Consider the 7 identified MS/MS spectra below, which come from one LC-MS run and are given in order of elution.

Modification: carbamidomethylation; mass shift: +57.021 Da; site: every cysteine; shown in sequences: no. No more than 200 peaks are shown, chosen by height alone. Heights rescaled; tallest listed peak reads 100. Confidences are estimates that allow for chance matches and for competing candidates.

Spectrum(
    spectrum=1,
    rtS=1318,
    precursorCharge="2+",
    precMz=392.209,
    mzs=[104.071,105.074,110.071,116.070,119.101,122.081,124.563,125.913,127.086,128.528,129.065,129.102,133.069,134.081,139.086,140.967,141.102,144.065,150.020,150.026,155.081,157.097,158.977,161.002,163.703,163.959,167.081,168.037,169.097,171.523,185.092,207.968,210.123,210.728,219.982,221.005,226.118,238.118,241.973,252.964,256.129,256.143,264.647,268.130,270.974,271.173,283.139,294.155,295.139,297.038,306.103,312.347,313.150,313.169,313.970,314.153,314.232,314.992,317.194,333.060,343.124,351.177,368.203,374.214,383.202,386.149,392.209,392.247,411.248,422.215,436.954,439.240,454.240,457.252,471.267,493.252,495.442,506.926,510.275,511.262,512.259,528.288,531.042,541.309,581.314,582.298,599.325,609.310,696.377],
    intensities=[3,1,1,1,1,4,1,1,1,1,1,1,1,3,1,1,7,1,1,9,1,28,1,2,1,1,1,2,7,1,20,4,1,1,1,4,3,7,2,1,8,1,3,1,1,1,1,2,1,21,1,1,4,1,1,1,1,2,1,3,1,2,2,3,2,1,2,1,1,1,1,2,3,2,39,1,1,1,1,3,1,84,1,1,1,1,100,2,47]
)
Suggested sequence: SPAGPGRAA
Confidence: 0.95
Mods: none
Explained intensity: 79%
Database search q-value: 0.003
From protein: Small ribosomal subunit protein mS38 (AURKAIP1, Q9NWT8)
Protein positions: 41-49
Matched peaks: 127.09: GP-CO internal, 129.07: AG internal, 141.10: PA-CO internal, 155.08: GP internal, 157.10: a2+, 167.08: b2-H2O+, 169.10: PA internal, 185.09: b2+, 226.12: PAG internal, 238.12: b3-H2O+, 256.13: b3+, 264.65: y6++, 283.14: AGPG internal, 295.14: b4-H2O+, 313.15: b4+, 314.15: b4+ 13C, 317.19: y3+, 368.20: GPGR internal, 374.21: y4+, 383.20: p-H2O++, 392.21: p++, 454.24: y5-NH3+, 471.27: y5+, 511.26: y6-NH3+, 528.29: y6+, 582.30: y7-NH3+, 599.33: y7+, 696.38: y8+

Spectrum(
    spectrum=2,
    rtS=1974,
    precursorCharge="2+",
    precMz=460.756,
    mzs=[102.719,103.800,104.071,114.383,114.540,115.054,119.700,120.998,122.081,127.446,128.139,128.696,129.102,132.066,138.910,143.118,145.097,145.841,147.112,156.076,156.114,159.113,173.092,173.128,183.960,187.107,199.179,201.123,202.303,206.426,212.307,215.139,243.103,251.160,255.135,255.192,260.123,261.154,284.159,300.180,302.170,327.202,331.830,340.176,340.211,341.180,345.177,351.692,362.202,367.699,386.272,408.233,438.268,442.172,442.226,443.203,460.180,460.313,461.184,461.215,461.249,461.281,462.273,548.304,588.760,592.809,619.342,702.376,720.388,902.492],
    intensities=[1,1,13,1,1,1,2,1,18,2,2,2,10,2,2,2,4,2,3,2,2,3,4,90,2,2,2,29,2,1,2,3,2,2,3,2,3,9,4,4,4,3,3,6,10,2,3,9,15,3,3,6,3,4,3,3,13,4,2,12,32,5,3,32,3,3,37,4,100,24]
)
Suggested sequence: SLTASVTNK
Confidence: 0.99
Mods: none
Explained intensity: 63%
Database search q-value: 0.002
From protein: Nuclear pore membrane glycoprotein 210 (NUP210, Q8TEM1)
Protein positions: 1055-1063
Matched peaks: 129.10: y1-H2O+, 145.10: TA-CO internal, 147.11: y1+, 159.11: SV-CO internal, 173.09: TA internal, 173.13: a2+, 187.11: SV internal, 201.12: b2+, 215.14: LT internal, 260.12: TAS internal, 261.15: y2+, 284.16: b3-H2O+, 302.17: b3+, 345.18: y3-NH3+, 351.69: y7-H2O++, 362.20: y3+, 408.23: y8-H2O++, 442.23: b5-H2O+, 548.30: y5+, 619.34: y6+, 702.38: y7-H2O+, 720.39: y7+

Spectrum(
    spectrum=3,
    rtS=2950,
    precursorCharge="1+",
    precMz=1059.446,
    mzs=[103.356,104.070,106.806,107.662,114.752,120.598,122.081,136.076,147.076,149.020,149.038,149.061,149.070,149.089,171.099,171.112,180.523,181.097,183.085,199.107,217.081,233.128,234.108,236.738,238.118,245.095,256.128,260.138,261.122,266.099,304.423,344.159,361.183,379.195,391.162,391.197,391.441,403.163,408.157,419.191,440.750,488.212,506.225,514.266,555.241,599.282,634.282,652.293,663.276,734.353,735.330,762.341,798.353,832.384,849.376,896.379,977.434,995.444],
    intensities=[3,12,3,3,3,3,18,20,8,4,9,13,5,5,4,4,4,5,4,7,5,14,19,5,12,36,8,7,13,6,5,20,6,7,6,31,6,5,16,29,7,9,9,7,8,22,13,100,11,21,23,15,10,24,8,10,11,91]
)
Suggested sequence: YPM[Oxidation]PTGYSQ
Confidence: 0.99
Mods: oxidation on M3
Explained intensity: 63%
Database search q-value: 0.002
From protein: Probable ATP-dependent RNA helicase DDX5 (DDX5, P17844)
Protein positions: 606-614
Matched peaks: 136.08: imm. Y, 147.08: y1+, 233.13: a2+, 234.11: y2+, 238.12: PTG-H2O internal, 256.13: PTG internal, 261.12: b2+, 344.16: b3-CH4SO+, 403.16: M[Oxidation]PTG internal, 408.16: b3+, 419.19: PTGY internal, 506.23: PTGYS internal, 555.24: y5+, 599.28: b6-CH4SO+, 634.28: y6-H2O+, 652.29: y6+, 663.28: b6+, 735.33: y7-CH4SO+, 762.34: b7-CH4SO+, 832.38: y8-CH4SO+, 849.38: b8-CH4SO+, 896.38: y8+, 995.44: p-CH4SO+

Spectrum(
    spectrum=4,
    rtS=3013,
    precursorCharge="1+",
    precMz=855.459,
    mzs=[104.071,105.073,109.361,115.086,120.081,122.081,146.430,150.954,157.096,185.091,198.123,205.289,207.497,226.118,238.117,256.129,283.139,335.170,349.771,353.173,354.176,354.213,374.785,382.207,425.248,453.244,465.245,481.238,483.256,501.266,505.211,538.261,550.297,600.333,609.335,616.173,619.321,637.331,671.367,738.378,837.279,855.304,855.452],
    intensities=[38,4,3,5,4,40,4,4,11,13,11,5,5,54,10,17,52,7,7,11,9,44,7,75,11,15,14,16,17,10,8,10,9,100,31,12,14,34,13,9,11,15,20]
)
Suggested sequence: SPAPQGVTV
Confidence: 0.99
Mods: none
Explained intensity: 58%
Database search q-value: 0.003
From protein: Tubby-related protein 3 (TULP3, O75386)
Protein positions: 194-202
Matched peaks: 157.10: a2+, 185.09: b2+, 256.13: b3+, 283.14: PQG internal, 335.17: b4-H2O+, 354.18: APQG internal, 382.21: PQGV internal, 453.24: a5+, 481.24: b5+, 483.26: PQGVT internal, 538.26: b6+, 550.30: PAPQGV internal, 600.33: y6+, 609.34: a7+, 619.32: b7-H2O+, 637.33: b7+, 671.37: y7+, 738.38: b8+, 855.45: p+

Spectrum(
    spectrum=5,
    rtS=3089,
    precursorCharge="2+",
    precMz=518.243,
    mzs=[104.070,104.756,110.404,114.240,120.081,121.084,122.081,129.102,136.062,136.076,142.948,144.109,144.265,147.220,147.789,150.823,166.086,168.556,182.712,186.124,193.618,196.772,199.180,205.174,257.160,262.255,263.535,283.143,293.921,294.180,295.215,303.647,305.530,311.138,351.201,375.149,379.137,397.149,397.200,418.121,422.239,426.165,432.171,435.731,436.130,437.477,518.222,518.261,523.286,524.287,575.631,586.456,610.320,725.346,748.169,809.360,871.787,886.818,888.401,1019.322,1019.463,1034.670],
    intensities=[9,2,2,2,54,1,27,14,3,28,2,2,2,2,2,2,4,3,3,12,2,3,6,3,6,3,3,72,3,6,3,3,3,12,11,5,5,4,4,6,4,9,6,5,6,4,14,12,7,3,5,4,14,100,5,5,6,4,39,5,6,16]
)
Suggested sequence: FYDSTAGKF
Confidence: 0.99
Mods: none
Explained intensity: 62%
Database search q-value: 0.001
From protein: 5'-deoxynucleotidase HDDC2 (HDDC2, Q7Z4H3)
Protein positions: 167-175
Matched peaks: 120.08: imm. F, 121.08: imm. F 13C, 136.08: imm. Y, 166.09: y1+, 186.12: GK internal, 257.16: AGK internal, 283.14: a2+, 294.18: y2+, 311.14: b2+, 351.20: y3+, 375.15: DSTA internal, 422.24: y4+, 426.17: b3+, 523.29: y5+, 524.29: y5+ 13C, 610.32: y6+, 725.35: y7+, 888.40: y8+

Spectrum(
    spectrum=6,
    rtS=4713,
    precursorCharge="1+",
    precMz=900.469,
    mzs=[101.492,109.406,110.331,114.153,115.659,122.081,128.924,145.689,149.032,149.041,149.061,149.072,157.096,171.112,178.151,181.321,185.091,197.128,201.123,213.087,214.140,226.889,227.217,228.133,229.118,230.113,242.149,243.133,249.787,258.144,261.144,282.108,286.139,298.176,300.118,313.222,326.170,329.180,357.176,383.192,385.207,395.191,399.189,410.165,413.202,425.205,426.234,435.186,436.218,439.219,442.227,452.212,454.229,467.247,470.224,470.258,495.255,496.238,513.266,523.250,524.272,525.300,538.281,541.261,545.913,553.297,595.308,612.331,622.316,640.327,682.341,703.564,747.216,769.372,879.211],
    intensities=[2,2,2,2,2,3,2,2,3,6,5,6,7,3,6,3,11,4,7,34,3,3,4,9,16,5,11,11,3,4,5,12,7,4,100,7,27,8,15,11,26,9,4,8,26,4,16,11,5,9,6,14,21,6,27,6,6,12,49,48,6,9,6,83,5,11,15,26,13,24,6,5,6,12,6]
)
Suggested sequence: SPDLGAVEL
Confidence: 0.99
Mods: none
Explained intensity: 73%
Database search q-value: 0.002
From protein: Serine/threonine-protein kinase N1 (PKN1, Q16512)
Protein positions: 205-213
Matched peaks: 157.10: a2+, 171.11: LG internal, 185.09: b2+, 201.12: DL-CO internal, 213.09: PD internal, 228.13: GAV internal, 229.12: DL internal, 242.15: LGA internal, 243.13: y2-H2O+, 261.14: y2+, 286.14: DLG internal, 300.12: b3+, 326.17: PDL internal, 357.18: DLGA internal, 383.19: PDLG internal, 385.21: a4+, 395.19: b4-H2O+, 413.20: b4+, 442.23: a5+, 452.21: b5-H2O+, 454.23: PDLGA internal, 470.22: b5+, 470.26: y5-H2O+, 513.27: a6+, 523.25: b6-H2O+, 541.26: b6+, 553.30: PDLGAV internal, 612.33: a7+, 622.32: b7-H2O+, 640.33: b7+, 769.37: b8+

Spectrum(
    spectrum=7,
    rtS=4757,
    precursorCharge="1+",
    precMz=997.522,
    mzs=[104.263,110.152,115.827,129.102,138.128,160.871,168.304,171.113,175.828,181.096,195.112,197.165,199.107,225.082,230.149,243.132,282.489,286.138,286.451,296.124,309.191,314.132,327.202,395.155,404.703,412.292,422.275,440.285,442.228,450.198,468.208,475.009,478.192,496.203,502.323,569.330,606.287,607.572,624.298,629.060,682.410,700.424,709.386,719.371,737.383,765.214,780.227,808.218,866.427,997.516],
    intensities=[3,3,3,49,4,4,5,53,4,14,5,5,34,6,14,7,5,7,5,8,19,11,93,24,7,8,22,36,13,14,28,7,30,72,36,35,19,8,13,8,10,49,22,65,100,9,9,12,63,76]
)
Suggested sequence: [Gln->pyro-Glu]-QADPTKLEL
Confidence: 0.99
Mods: cyclisation to pyroglutamate on the N-terminus
Explained intensity: 82%
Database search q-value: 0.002
From protein: Pre-mRNA-splicing factor SLU7 (SLU7, O95391)
Protein positions: 344-352
Matched peaks: 171.11: PT-CO internal, 181.10: PT-H2O internal, 199.11: PT internal, 230.15: TK internal, 243.13: y2-H2O+, 296.12: DPT-H2O internal, 309.19: PTK-H2O internal, 314.13: DPT internal, 327.20: PTK internal, 395.16: b4+, 440.29: PTKL internal, 442.23: DPTK internal, 468.21: a5+, 478.19: b5-H2O+, 496.20: b5+, 502.32: y4+, 569.33: PTKLE internal, 606.29: b6-H2O+, 624.30: b6+, 682.41: y6-H2O+, 700.42: y6+, 709.39: a7+, 719.37: b7-H2O+, 737.38: b7+, 866.43: b8+, 997.52: p+

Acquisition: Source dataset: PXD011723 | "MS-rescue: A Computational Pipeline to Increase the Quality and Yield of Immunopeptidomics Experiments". Species: Homo sapiens. Immunopeptidomics of the Jurkat T-cell leukemia line, in which HLA class I peptides were isolated after cell lysis with different detergents at concentrations above or below their critical micelle concentration. The data serve to test a computational pipeline that refines peptide-spectrum assignment using the HLA allele binding specificities of the cell line. Experimental condition: strain: Jurkat; material: cells; health: T-cell acute lymphoblastic leukemia; treatment: lysis with Triton X-100; dose: 0.113% (w/v); detergent concentration: high relative to critical micelle concentration; extract: HLA class I immunoprecipitation (W6/32); fraction: pooled even fractions. Protease digestion: not performed. Mass spectrometer used: Orbitrap Fusion Lumos.